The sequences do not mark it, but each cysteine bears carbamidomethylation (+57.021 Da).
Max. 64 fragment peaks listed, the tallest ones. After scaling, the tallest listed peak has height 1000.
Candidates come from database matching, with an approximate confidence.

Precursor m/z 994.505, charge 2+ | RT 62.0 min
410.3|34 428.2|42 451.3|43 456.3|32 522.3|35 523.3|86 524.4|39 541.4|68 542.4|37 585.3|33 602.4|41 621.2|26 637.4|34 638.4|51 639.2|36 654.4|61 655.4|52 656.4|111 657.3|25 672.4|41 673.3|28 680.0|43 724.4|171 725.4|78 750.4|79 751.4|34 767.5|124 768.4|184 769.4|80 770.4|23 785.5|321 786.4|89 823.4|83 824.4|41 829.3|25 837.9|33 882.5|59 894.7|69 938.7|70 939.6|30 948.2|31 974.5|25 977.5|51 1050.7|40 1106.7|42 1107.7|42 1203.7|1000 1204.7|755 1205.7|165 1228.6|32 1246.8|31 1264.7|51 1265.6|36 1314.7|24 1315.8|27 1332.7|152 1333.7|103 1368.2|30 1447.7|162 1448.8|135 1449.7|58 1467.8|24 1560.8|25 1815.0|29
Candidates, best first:
* TVINLDEPPADVSDAYLR - confident
PTMs: none
Molecular formula: C87H138N22O31
Intensity explained: 81%
Bond coverage: 13 of 17
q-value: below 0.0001
Measured neutral mass: 1986.995 Da
Stretches of unproven order: T1-V2, P9-A10, Y16-R18
Ions assigned: b4-H2O at 410.3, b4 at 428.2, y3 at 451.3, y4 at 522.3, b5-H2O at 523.3, b5 at 541.4, y11^2 at 602.4, y5 at 637.4, b6-H2O at 638.4, b6 at 656.4, b6 isotope at 657.3, y6 at 724.4, y6 isotope at 725.4, b7-H2O at 767.5, b7-NH3 at 768.4, b7-NH3 isotope at 769.4, b7 at 785.5, b7 isotope at 786.4, y7 at 823.4, y7 isotope at 824.4, y15^2 at 837.9, b8 at 882.5, y16^2 at 894.7, y8 at 938.7, y8 isotope at 939.6, b10 at 1050.7, y10 at 1106.7, y11 at 1203.7, y11 isotope at 1204.7, b12-H2O at 1246.8, b12 at 1264.7, b12 isotope at 1265.6, y12-H2O at 1314.7, y12 at 1332.7, y12 isotope at 1333.7, y13 at 1447.7, y13 isotope at 1448.8, y14 at 1560.8

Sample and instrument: Organism: Cutibacterium granulosum DSM 20700. Enzyme used for proteolysis: trypsin. For these measurements the instrument was Orbitrap Fusion Lumos and fragmentation was done by CID. Fragment m/z values are accurate only to about 0.5.